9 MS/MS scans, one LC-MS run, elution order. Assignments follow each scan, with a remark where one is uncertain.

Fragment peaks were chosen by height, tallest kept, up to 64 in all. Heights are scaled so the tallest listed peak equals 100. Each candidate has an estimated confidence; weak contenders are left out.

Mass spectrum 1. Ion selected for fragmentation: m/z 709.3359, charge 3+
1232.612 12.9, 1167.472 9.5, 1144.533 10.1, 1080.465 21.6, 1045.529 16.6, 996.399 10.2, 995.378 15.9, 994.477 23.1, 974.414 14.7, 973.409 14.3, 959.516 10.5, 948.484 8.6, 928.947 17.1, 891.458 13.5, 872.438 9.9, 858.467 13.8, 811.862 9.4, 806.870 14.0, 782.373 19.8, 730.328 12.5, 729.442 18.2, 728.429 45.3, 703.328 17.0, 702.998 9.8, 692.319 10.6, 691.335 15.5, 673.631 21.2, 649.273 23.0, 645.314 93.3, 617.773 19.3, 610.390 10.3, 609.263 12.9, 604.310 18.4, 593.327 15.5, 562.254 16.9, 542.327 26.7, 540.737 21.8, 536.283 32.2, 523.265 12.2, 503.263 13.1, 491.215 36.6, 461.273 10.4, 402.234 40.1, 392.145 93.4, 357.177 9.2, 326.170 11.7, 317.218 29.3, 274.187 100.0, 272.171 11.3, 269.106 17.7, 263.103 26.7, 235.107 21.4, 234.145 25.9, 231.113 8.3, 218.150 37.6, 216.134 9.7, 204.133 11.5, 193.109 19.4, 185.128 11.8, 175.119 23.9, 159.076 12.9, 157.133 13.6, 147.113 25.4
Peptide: HMDNRPNTNPGPGAYTPASK selected as M+1
Match confidence: confident, 99%
Close rivals: none found
Monoisotopic mass: 2123.9807 Da; Explained intensity: 27%; Protein: SHIPPO repeat domain-containing protein (GL50803_0091354, A8B9W3); Protein positions: 445-464; Neutral mass: 2124.986 Da (M+1 peak)
Annotated peaks:
1232.612 12.9 n/a, 1167.472 9.5 n/a, 1144.533 10.1 n/a, 1080.465 21.6 b9, 1045.529 16.6 y11, 996.399 10.2 n/a, 995.378 15.9 n/a, 994.477 23.1 y19 2+, 974.414 14.7 n/a, 973.409 14.3 n/a, 959.516 10.5 n/a, 948.484 8.6 y10, 928.947 17.1 y18 2+, 891.458 13.5 y9, 872.438 9.9 n/a, 858.467 13.8 n/a, 811.862 9.4 b15 2+, 806.870 14.0 n/a, 782.373 19.8 n/a, 730.328 12.5 b14 2+, 729.442 18.2 n/a, 728.429 45.3 n/a, 703.328 17.0 p-NH3 3+, 702.998 9.8 p-H2O 3+, 692.319 10.6 n/a, 691.335 15.5 n/a, 673.631 21.2 n/a, 649.273 23.0 n/a, 645.314 93.3 n/a, 617.773 19.3 b11 2+, 610.390 10.3 n/a, 609.263 12.9 b11-NH3 2+, 604.310 18.4 n/a, 593.327 15.5 n/a, 562.254 16.9 n/a, 542.327 26.7 n/a, 540.737 21.8 b9 2+, 536.283 32.2 n/a, 523.265 12.2 y11 2+, 503.263 13.1 n/a, 491.215 36.6 n/a, 461.273 10.4 n/a, 402.234 40.1 y4, 392.145 93.4 n/a, 357.177 9.2 int(TPAS), 326.170 11.7 n/a, 317.218 29.3 n/a, 274.187 100.0 n/a, 272.171 11.3 n/a, 269.106 17.7 b2, 263.103 26.7 n/a, 235.107 21.4 n/a, 234.145 25.9 y2, 231.113 8.3 n/a, 218.150 37.6 n/a, 216.134 9.7 y2-H2O, 204.133 11.5 n/a, 193.109 19.4 y4-NH3 2+, 185.128 11.8 n/a, 175.119 23.9 n/a, 159.076 12.9 n/a, 157.133 13.6 n/a, 147.113 25.4 y1

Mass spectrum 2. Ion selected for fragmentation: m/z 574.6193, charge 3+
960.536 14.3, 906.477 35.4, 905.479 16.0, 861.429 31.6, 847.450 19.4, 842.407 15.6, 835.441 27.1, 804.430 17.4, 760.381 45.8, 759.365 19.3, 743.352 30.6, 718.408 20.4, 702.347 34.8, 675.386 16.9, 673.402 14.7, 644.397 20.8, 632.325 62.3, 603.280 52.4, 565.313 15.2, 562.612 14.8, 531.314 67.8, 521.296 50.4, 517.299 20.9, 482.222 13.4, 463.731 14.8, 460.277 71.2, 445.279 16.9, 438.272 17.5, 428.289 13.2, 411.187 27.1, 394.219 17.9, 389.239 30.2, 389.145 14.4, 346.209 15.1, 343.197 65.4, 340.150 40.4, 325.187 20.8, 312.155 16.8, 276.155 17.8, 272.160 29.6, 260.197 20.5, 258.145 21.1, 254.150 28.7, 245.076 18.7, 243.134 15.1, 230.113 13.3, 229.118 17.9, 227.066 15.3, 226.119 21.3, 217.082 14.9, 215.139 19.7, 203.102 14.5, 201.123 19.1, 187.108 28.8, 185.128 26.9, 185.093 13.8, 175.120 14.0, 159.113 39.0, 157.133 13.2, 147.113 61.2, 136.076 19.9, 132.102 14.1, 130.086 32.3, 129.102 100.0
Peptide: KVEMDVGTTQDEQLK selected as M+1
Match confidence: confident, 99%
Close rivals: none found
Monoisotopic mass: 1719.8349 Da; Explained intensity: 32%; Protein: Uncharacterized protein (GL50803_0094463, A8BAA3); Protein positions: 373-387; Neutral mass: 1720.836 Da (M+1 peak)
Annotated peaks:
960.536 14.3 n/a, 906.477 35.4 n/a, 905.479 16.0 n/a, 861.429 31.6 y7, 847.450 19.4 n/a, 842.407 15.6 b8-H2O, 835.441 27.1 n/a, 804.430 17.4 n/a, 760.381 45.8 y6, 759.365 19.3 b7, 743.352 30.6 y6-NH3, 718.408 20.4 n/a, 702.347 34.8 b6, 675.386 16.9 n/a, 673.402 14.7 n/a, 644.397 20.8 n/a, 632.325 62.3 y5, 603.280 52.4 b5, 565.313 15.2 n/a, 562.612 14.8 n/a, 531.314 67.8 n/a, 521.296 50.4 n/a, 517.299 20.9 y4, 482.222 13.4 n/a, 463.731 14.8 n/a, 460.277 71.2 n/a, 445.279 16.9 n/a, 438.272 17.5 n/a, 428.289 13.2 n/a, 411.187 27.1 n/a, 394.219 17.9 n/a, 389.239 30.2 n/a, 389.145 14.4 n/a, 346.209 15.1 n/a, 343.197 65.4 n/a, 340.150 40.4 n/a, 325.187 20.8 n/a, 312.155 16.8 n/a, 276.155 17.8 n/a, 272.160 29.6 n/a, 260.197 20.5 y2, 258.145 21.1 int(VGT), 254.150 28.7 n/a, 245.076 18.7 n/a, 243.134 15.1 n/a, 230.113 13.3 n/a, 229.118 17.9 n/a, 227.066 15.3 n/a, 226.119 21.3 n/a, 217.082 14.9 n/a, 215.139 19.7 n/a, 203.102 14.5 n/a, 201.123 19.1 n/a, 187.108 28.8 n/a, 185.128 26.9 n/a, 185.093 13.8 n/a, 175.120 14.0 n/a, 159.113 39.0 n/a, 157.133 13.2 n/a, 147.113 61.2 y1, 136.076 19.9 n/a, 132.102 14.1 n/a, 130.086 32.3 y1-NH3, 129.102 100.0 y1-H2O

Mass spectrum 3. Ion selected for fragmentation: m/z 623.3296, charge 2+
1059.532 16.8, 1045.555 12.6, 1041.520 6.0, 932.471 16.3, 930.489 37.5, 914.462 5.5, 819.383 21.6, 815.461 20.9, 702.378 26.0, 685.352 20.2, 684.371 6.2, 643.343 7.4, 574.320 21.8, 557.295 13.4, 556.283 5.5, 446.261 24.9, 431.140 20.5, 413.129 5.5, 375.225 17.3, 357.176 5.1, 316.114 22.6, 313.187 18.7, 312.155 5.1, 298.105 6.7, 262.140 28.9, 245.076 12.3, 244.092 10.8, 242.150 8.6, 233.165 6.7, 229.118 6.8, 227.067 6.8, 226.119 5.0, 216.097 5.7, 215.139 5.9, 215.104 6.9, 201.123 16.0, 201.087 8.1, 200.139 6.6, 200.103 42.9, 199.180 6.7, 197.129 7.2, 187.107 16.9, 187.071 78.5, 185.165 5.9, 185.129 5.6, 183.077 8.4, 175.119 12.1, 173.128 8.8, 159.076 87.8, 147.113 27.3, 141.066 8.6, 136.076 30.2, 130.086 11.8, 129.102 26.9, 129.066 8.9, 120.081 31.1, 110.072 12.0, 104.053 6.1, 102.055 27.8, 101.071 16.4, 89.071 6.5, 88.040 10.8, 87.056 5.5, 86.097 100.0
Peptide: AQLITEDDLAR selected as M+1
Match confidence: likely, 75%
Close rivals: none found
Neutral mass: 1244.645 Da (M+1 peak)
Annotated peaks:
1059.532 16.8 n/a, 1045.555 12.6 y9, 1041.520 6.0 n/a, 932.471 16.3 y8, 930.489 37.5 n/a, 914.462 5.5 y8-H2O, 819.383 21.6 y7, 815.461 20.9 n/a, 702.378 26.0 n/a, 685.352 20.2 n/a, 684.371 6.2 n/a, 643.343 7.4 n/a, 574.320 21.8 n/a, 557.295 13.4 n/a, 556.283 5.5 n/a, 446.261 24.9 n/a, 431.140 20.5 n/a, 413.129 5.5 n/a, 375.225 17.3 n/a, 357.176 5.1 n/a, 316.114 22.6 n/a, 313.187 18.7 b3, 312.155 5.1 n/a, 298.105 6.7 n/a, 262.140 28.9 n/a, 245.076 12.3 n/a, 244.092 10.8 n/a, 242.150 8.6 n/a, 233.165 6.7 n/a, 229.118 6.8 n/a, 227.067 6.8 n/a, 226.119 5.0 n/a, 216.097 5.7 n/a, 215.139 5.9 n/a, 215.104 6.9 n/a, 201.123 16.0 n/a, 201.087 8.1 n/a, 200.139 6.6 n/a, 200.103 42.9 b2, 199.180 6.7 n/a, 197.129 7.2 n/a, 187.107 16.9 n/a, 187.071 78.5 n/a, 185.165 5.9 n/a, 185.129 5.6 n/a, 183.077 8.4 b2-NH3, 175.119 12.1 y1, 173.128 8.8 n/a, 159.076 87.8 n/a, 147.113 27.3 n/a, 141.066 8.6 n/a, 136.076 30.2 n/a, 130.086 11.8 n/a, 129.102 26.9 n/a, 129.066 8.9 n/a, 120.081 31.1 n/a, 110.072 12.0 n/a, 104.053 6.1 n/a, 102.055 27.8 E immonium, 101.071 16.4 Q immonium, 89.071 6.5 n/a, 88.040 10.8 D immonium, 87.056 5.5 n/a, 86.097 100.0 L/I immonium

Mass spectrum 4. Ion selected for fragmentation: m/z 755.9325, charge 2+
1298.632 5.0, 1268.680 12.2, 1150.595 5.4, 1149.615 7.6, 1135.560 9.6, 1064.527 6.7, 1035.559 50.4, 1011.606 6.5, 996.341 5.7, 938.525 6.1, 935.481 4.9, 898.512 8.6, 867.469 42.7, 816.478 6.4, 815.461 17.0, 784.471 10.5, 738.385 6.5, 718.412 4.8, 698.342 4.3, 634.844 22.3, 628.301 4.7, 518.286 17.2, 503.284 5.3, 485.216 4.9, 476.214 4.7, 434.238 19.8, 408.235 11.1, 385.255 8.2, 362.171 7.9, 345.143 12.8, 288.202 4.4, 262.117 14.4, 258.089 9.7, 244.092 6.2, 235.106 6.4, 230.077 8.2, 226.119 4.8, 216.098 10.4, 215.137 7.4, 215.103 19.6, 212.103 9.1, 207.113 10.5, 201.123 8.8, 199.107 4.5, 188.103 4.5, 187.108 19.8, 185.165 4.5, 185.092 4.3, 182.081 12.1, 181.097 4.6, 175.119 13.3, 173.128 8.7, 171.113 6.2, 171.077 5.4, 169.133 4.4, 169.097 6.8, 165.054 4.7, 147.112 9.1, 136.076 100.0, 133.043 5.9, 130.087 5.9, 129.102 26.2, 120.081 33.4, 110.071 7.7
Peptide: KLPC[Carbamidomethyl]INPLITGQR selected as M+1
Match confidence: probable, 90%
Close rivals: none found
Monoisotopic mass: 1508.8497 Da; Explained intensity: 10%; Protein: H(+)-transporting two-sector ATPase (GL50803_007532, A8BYU1); Protein positions: 225-237; Neutral mass: 1509.850 Da (M+1 peak)
Annotated peaks:
1298.632 5.0 n/a, 1268.680 12.2 y11, 1150.595 5.4 n/a, 1149.615 7.6 n/a, 1135.560 9.6 n/a, 1064.527 6.7 n/a, 1035.559 50.4 n/a, 1011.606 6.5 n/a, 996.341 5.7 n/a, 938.525 6.1 n/a, 935.481 4.9 n/a, 898.512 8.6 y8, 867.469 42.7 n/a, 816.478 6.4 n/a, 815.461 17.0 n/a, 784.471 10.5 y7, 738.385 6.5 n/a, 718.412 4.8 n/a, 698.342 4.3 n/a, 634.844 22.3 y11 2+, 628.301 4.7 n/a, 518.286 17.2 n/a, 503.284 5.3 n/a, 485.216 4.9 n/a, 476.214 4.7 n/a, 434.238 19.8 n/a, 408.235 11.1 n/a, 385.255 8.2 n/a, 362.171 7.9 n/a, 345.143 12.8 n/a, 288.202 4.4 n/a, 262.117 14.4 n/a, 258.089 9.7 n/a, 244.092 6.2 n/a, 235.106 6.4 n/a, 230.077 8.2 n/a, 226.119 4.8 n/a, 216.098 10.4 n/a, 215.137 7.4 n/a, 215.103 19.6 n/a, 212.103 9.1 n/a, 207.113 10.5 n/a, 201.123 8.8 n/a, 199.107 4.5 n/a, 188.103 4.5 n/a, 187.108 19.8 n/a, 185.165 4.5 n/a, 185.092 4.3 n/a, 182.081 12.1 n/a, 181.097 4.6 n/a, 175.119 13.3 y1, 173.128 8.7 n/a, 171.113 6.2 n/a, 171.077 5.4 n/a, 169.133 4.4 n/a, 169.097 6.8 n/a, 165.054 4.7 n/a, 147.112 9.1 n/a, 136.076 100.0 n/a, 133.043 5.9 C(cam) immonium, 130.087 5.9 n/a, 129.102 26.2 n/a, 120.081 33.4 n/a, 110.071 7.7 n/a

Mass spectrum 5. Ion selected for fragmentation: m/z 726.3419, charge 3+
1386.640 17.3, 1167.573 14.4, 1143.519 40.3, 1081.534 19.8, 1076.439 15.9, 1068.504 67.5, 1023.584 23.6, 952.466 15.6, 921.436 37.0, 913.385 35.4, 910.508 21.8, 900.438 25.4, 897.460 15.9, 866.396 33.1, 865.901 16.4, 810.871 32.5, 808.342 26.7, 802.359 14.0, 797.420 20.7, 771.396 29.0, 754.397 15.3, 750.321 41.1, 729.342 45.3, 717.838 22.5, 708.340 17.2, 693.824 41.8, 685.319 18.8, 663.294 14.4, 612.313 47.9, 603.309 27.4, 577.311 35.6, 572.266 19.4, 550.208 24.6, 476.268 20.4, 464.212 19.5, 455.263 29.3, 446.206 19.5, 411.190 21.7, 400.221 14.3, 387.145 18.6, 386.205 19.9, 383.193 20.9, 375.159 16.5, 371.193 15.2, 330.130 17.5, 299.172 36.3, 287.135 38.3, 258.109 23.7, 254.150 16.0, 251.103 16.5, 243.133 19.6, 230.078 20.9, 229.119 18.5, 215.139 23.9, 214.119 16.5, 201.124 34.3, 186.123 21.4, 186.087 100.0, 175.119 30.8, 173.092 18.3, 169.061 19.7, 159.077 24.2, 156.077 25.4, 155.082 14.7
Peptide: ANLEQYAGSVNEEGHTGLMR selected as M+1
Match confidence: confident, 99%
Close rivals: none found
Monoisotopic mass: 2175.0015 Da; Explained intensity: 38%; Protein: Ankyrin repeat protein 1 (GL50803_009030, A8BXV9); Protein positions: 24-43; Neutral mass: 2176.004 Da (M+1 peak)
Annotated peaks:
1386.640 17.3 y13, 1167.573 14.4 n/a, 1143.519 40.3 y10, 1081.534 19.8 n/a, 1076.439 15.9 n/a, 1068.504 67.5 n/a, 1023.584 23.6 n/a, 952.466 15.6 n/a, 921.436 37.0 n/a, 913.385 35.4 n/a, 910.508 21.8 n/a, 900.438 25.4 y8, 897.460 15.9 n/a, 866.396 33.1 y16-NH3 2+, 865.901 16.4 y16-H2O 2+, 810.871 32.5 y15 2+, 808.342 26.7 n/a, 802.359 14.0 y15-NH3 2+, 797.420 20.7 n/a, 771.396 29.0 y7, 754.397 15.3 n/a, 750.321 41.1 n/a, 729.342 45.3 y14 2+, 717.838 22.5 n/a, 708.340 17.2 n/a, 693.824 41.8 y13 2+, 685.319 18.8 y13-NH3 2+, 663.294 14.4 n/a, 612.313 47.9 n/a, 603.309 27.4 n/a, 577.311 35.6 y5, 572.266 19.4 y10 2+, 550.208 24.6 n/a, 476.268 20.4 y4, 464.212 19.5 n/a, 455.263 29.3 n/a, 446.206 19.5 n/a, 411.190 21.7 b4-NH3, 400.221 14.3 n/a, 387.145 18.6 n/a, 386.205 19.9 y7 2+, 383.193 20.9 n/a, 375.159 16.5 n/a, 371.193 15.2 int(LEQ), 330.130 17.5 n/a, 299.172 36.3 b3, 287.135 38.3 n/a, 258.109 23.7 n/a, 254.150 16.0 n/a, 251.103 16.5 n/a, 243.133 19.6 n/a, 230.078 20.9 n/a, 229.119 18.5 n/a, 215.139 23.9 n/a, 214.119 16.5 n/a, 201.124 34.3 n/a, 186.123 21.4 n/a, 186.087 100.0 b2, 175.119 30.8 y1, 173.092 18.3 n/a, 169.061 19.7 b2-NH3, 159.077 24.2 n/a, 156.077 25.4 n/a, 155.082 14.7 n/a

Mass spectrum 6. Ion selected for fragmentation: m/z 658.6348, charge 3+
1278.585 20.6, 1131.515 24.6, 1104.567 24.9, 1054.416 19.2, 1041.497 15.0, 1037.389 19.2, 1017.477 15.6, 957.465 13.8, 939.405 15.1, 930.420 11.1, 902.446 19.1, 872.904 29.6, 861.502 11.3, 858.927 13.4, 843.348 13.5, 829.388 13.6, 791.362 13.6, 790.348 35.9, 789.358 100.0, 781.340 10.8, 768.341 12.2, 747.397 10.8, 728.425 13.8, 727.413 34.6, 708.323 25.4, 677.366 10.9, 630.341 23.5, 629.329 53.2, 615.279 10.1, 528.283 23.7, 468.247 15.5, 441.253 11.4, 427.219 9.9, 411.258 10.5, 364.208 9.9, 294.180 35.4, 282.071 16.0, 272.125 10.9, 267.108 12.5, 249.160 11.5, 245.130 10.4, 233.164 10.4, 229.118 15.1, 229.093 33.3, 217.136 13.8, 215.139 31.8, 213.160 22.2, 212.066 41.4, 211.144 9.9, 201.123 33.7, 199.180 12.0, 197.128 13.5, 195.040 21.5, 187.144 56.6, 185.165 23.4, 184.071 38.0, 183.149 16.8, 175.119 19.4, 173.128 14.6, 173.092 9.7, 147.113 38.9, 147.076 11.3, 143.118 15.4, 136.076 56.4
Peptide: NNSLEHFNDLC[Carbamidomethyl]TSFFK selected as M+1
Match confidence: confident, 99%
Close rivals: none found
Monoisotopic mass: 1971.8785 Da; Explained intensity: 38%; Protein: Uncharacterized protein (GL50803_0022543, A8BCJ6); Protein positions: 358-373; Neutral mass: 1972.883 Da (M+1 peak)
Annotated peaks:
1278.585 20.6 y10, 1131.515 24.6 y9, 1104.567 24.9 n/a, 1054.416 19.2 b9-NH3, 1041.497 15.0 n/a, 1037.389 19.2 n/a, 1017.477 15.6 y8, 957.465 13.8 n/a, 939.405 15.1 b8-NH3, 930.420 11.1 n/a, 902.446 19.1 y7, 872.904 29.6 y14 2+, 861.502 11.3 n/a, 858.927 13.4 n/a, 843.348 13.5 n/a, 829.388 13.6 y13 2+, 791.362 13.6 n/a, 790.348 35.9 n/a, 789.358 100.0 y6, 781.340 10.8 n/a, 768.341 12.2 n/a, 747.397 10.8 n/a, 728.425 13.8 n/a, 727.413 34.6 n/a, 708.323 25.4 y11 2+, 677.366 10.9 n/a, 630.341 23.5 n/a, 629.329 53.2 y5, 615.279 10.1 n/a, 528.283 23.7 y4, 468.247 15.5 n/a, 441.253 11.4 y3, 427.219 9.9 n/a, 411.258 10.5 n/a, 364.208 9.9 n/a, 294.180 35.4 y2, 282.071 16.0 n/a, 272.125 10.9 n/a, 267.108 12.5 n/a, 249.160 11.5 n/a, 245.130 10.4 n/a, 233.164 10.4 n/a, 229.118 15.1 n/a, 229.093 33.3 b2, 217.136 13.8 n/a, 215.139 31.8 n/a, 213.160 22.2 n/a, 212.066 41.4 b2-NH3, 211.144 9.9 n/a, 201.123 33.7 n/a, 199.180 12.0 n/a, 197.128 13.5 n/a, 195.040 21.5 n/a, 187.144 56.6 n/a, 185.165 23.4 n/a, 184.071 38.0 n/a, 183.149 16.8 n/a, 175.119 19.4 n/a, 173.128 14.6 n/a, 173.092 9.7 n/a, 147.113 38.9 y1, 147.076 11.3 n/a, 143.118 15.4 n/a, 136.076 56.4 n/a

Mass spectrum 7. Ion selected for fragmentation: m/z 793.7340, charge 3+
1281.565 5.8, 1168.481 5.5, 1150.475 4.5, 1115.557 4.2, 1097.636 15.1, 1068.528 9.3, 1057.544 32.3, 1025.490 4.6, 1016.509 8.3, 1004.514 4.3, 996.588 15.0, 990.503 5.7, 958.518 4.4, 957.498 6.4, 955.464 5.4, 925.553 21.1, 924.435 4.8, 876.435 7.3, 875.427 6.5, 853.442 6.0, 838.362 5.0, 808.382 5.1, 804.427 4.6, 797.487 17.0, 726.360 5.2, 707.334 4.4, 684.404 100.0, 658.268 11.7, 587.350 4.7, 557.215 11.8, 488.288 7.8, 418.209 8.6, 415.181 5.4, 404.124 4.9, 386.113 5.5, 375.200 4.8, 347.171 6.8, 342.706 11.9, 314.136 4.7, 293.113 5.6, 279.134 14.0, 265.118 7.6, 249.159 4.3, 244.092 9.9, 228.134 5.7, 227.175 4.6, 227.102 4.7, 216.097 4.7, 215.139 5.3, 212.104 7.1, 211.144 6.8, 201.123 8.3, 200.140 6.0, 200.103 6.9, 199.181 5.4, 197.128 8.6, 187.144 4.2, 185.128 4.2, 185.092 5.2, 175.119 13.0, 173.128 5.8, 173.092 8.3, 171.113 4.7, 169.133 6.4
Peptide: GGEPSETPNPDSITAQLPVLAER selected as M+1
Match confidence: confident, 99%
Close rivals: none found
Monoisotopic mass: 2377.1761 Da; Explained intensity: 62%; Protein: Spindle pole protein (GL50803_007031, A8BCS1); Protein positions: 452-474; Neutral mass: 2378.180 Da (M+1 peak)
Annotated peaks:
1281.565 5.8 b13, 1168.481 5.5 b12, 1150.475 4.5 b12-H2O, 1115.557 4.2 n/a, 1097.636 15.1 y10, 1068.528 9.3 n/a, 1057.544 32.3 n/a, 1025.490 4.6 n/a, 1016.509 8.3 n/a, 1004.514 4.3 n/a, 996.588 15.0 y9, 990.503 5.7 n/a, 958.518 4.4 n/a, 957.498 6.4 n/a, 955.464 5.4 n/a, 925.553 21.1 y8, 924.435 4.8 n/a, 876.435 7.3 n/a, 875.427 6.5 n/a, 853.442 6.0 n/a, 838.362 5.0 n/a, 808.382 5.1 n/a, 804.427 4.6 n/a, 797.487 17.0 y7, 726.360 5.2 n/a, 707.334 4.4 n/a, 684.404 100.0 y6, 658.268 11.7 b7, 587.350 4.7 y5, 557.215 11.8 b6, 488.288 7.8 y4, 418.209 8.6 n/a, 415.181 5.4 int(PSET), 404.124 4.9 n/a, 386.113 5.5 n/a, 375.200 4.8 y3, 347.171 6.8 n/a, 342.706 11.9 y6 2+, 314.136 4.7 int(EPS), 293.113 5.6 n/a, 279.134 14.0 n/a, 265.118 7.6 n/a, 249.159 4.3 n/a, 244.092 9.9 b3, 228.134 5.7 n/a, 227.175 4.6 n/a, 227.102 4.7 int(EP), 216.097 4.7 a3, 215.139 5.3 int(IT), 212.104 7.1 int(PN), 211.144 6.8 int(LP), 201.123 8.3 int(SI), 200.140 6.0 n/a, 200.103 6.9 int(AQ), 199.181 5.4 n/a, 197.128 8.6 int(PV), 187.144 4.2 int(IT-CO), 185.128 4.2 int(LA), 185.092 5.2 int(PS), 175.119 13.0 y1, 173.128 5.8 int(SI-CO), 173.092 8.3 int(TA), 171.113 4.7 n/a, 169.133 6.4 int(PV-CO)

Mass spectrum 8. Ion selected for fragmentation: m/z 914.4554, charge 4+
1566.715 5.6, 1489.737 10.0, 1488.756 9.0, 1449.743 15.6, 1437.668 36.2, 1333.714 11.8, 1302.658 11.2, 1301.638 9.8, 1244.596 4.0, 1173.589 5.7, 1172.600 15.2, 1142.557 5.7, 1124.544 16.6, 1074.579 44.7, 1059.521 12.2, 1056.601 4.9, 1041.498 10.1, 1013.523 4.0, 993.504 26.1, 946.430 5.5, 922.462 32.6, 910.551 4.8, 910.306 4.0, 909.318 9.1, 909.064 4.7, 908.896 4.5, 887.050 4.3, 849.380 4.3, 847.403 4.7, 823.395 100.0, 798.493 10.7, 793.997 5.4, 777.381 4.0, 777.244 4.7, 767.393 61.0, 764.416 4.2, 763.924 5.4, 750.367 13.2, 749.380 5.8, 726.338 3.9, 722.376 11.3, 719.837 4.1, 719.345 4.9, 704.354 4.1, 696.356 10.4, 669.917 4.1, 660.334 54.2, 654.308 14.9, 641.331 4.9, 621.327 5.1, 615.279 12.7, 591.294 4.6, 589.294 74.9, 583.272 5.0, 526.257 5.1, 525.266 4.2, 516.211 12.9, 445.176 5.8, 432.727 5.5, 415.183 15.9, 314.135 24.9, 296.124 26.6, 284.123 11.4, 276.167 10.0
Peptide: APENLELPPLPTDTPTVSTLEPSEMAVYAPSETR selected as M+2
Match confidence: probable, 90%
Close rivals: none found
Monoisotopic mass: 3651.7866 Da; Explained intensity: 70%; Protein: Kinase, NEK (GL50803_0011390, A8BH18); Protein positions: 359-392; Neutral mass: 3653.792 Da (M+2 peak)
Annotated peaks:
1566.715 5.6 y14, 1489.737 10.0 n/a, 1488.756 9.0 b14, 1449.743 15.6 n/a, 1437.668 36.2 y13, 1333.714 11.8 n/a, 1302.658 11.2 n/a, 1301.638 9.8 n/a, 1244.596 4.0 n/a, 1173.589 5.7 n/a, 1172.600 15.2 n/a, 1142.557 5.7 n/a, 1124.544 16.6 y10, 1074.579 44.7 b10, 1059.521 12.2 n/a, 1056.601 4.9 n/a, 1041.498 10.1 n/a, 1013.523 4.0 n/a, 993.504 26.1 y9, 946.430 5.5 n/a, 922.462 32.6 y8, 910.551 4.8 n/a, 910.306 4.0 n/a, 909.318 9.1 n/a, 909.064 4.7 n/a, 908.896 4.5 n/a, 887.050 4.3 n/a, 849.380 4.3 n/a, 847.403 4.7 n/a, 823.395 100.0 y7, 798.493 10.7 n/a, 793.997 5.4 n/a, 777.381 4.0 n/a, 777.244 4.7 n/a, 767.393 61.0 b7, 764.416 4.2 n/a, 763.924 5.4 n/a, 750.367 13.2 b7-NH3, 749.380 5.8 b7-H2O, 726.338 3.9 n/a, 722.376 11.3 n/a, 719.837 4.1 n/a, 719.345 4.9 n/a, 704.354 4.1 n/a, 696.356 10.4 int(PENLEL), 669.917 4.1 n/a, 660.334 54.2 y6, 654.308 14.9 b6, 641.331 4.9 n/a, 621.327 5.1 int(PPLPTD), 615.279 12.7 int(PSEMAV), 591.294 4.6 n/a, 589.294 74.9 y5, 583.272 5.0 int(PENLE), 526.257 5.1 n/a, 525.266 4.2 b5, 516.211 12.9 int(PSEMA), 445.176 5.8 int(PSEM), 432.727 5.5 n/a, 415.183 15.9 int(PTDT), 314.135 24.9 int(PTD), 296.124 26.6 int(PTD-H2O), 284.123 11.4 n/a, 276.167 10.0 y2

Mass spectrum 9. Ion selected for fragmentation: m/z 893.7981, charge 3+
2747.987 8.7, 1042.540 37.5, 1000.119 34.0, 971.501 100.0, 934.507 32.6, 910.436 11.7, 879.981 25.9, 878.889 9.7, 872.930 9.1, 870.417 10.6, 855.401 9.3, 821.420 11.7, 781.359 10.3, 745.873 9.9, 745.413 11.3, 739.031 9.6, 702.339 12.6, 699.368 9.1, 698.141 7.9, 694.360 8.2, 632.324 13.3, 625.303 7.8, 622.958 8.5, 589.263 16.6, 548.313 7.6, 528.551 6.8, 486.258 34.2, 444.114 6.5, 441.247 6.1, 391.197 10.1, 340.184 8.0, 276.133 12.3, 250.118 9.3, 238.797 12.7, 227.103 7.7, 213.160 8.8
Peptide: IVFFGEQLPSEFQLAPEIIGDAEK selected as M+2
Match confidence: probable, 90%
Close rivals: none found
Monoisotopic mass: 2676.3687 Da; Explained intensity: 51%; Protein: Sir2 family protein (GL50803_0010708, A8BD53); Protein positions: 183-206; Neutral mass: 2678.372 Da (M+2 peak)
Annotated peaks:
2747.987 8.7 n/a, 1042.540 37.5 y10, 1000.119 34.0 n/a, 971.501 100.0 y9, 934.507 32.6 b8, 910.436 11.7 n/a, 879.981 25.9 n/a, 878.889 9.7 n/a, 872.930 9.1 n/a, 870.417 10.6 n/a, 855.401 9.3 n/a, 821.420 11.7 b7, 781.359 10.3 n/a, 745.873 9.9 n/a, 745.413 11.3 y7, 739.031 9.6 n/a, 702.339 12.6 n/a, 699.368 9.1 n/a, 698.141 7.9 n/a, 694.360 8.2 n/a, 632.324 13.3 y6, 625.303 7.8 n/a, 622.958 8.5 n/a, 589.263 16.6 int(PSEFQ), 548.313 7.6 n/a, 528.551 6.8 n/a, 486.258 34.2 y9 2+, 444.114 6.5 n/a, 441.247 6.1 n/a, 391.197 10.1 n/a, 340.184 8.0 n/a, 276.133 12.3 int(FQ), 250.118 9.3 n/a, 238.797 12.7 n/a, 227.103 7.7 int(PE), 213.160 8.8 b2

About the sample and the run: The biological material was derived from Giardia lamblia ATCC 50803. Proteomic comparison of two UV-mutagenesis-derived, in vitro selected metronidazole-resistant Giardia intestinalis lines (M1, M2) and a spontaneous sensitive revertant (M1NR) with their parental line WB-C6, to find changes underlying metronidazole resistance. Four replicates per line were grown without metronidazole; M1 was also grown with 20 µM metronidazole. Recorded for this sample: material: trophozoite cells; medium: TYI-S-33; strain: WB-C6; genotype: parental, metronidazole sensitive. Digest: trypsin. Instrument: Q Exactive Plus (fragmentation by HCD).